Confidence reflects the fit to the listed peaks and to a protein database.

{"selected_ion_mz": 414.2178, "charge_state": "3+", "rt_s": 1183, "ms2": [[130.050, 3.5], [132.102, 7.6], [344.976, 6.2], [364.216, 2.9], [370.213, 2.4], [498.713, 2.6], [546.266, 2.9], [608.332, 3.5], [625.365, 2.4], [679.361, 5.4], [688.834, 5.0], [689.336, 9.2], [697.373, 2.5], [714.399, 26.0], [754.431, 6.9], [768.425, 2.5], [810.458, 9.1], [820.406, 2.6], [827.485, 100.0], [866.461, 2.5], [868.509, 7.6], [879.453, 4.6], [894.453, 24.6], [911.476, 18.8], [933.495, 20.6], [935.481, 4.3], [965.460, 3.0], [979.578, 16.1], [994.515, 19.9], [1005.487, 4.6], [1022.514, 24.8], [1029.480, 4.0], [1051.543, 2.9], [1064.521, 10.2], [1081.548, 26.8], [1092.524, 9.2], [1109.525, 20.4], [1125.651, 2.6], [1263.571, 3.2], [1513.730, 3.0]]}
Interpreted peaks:
132.10	y(1)
714.40	y(6)
894.45	b(8)
1022.51	b(9)
697.37	y(6)-NH3
1005.49	b(9)-NH3
1092.52	b(10)-NH3
546.27	b(10)-H2O^2
866.46	a(8)
994.52	a(9)
Candidate: SPREGRPNQSL
Confidence in the match: very likely
Chemical formula: C50H85N19O18; Calculated mass: 1239.6320 Da; Share of listed intensity explained: 29%; Bond coverage: 4 of 10; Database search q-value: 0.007; Neutral mass: 1239.632 Da; Residues the ladder does not order: S1-G5, R6-N8

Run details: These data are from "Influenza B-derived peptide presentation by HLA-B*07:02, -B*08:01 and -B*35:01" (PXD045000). The sample under study is from Homo sapiens. Recorded for this sample: strain: C1R.B*07:02; material: B-lymphoblastoid cells; genotype: transfected with HLA-B*07:02; treatment: uninfected; extract: HLA class I peptides immunopurified with W6/32 antibody; fraction: pool 7. No enzymatic digestion preceded the measurement of these peptides. These spectra were measured on Q Exactive.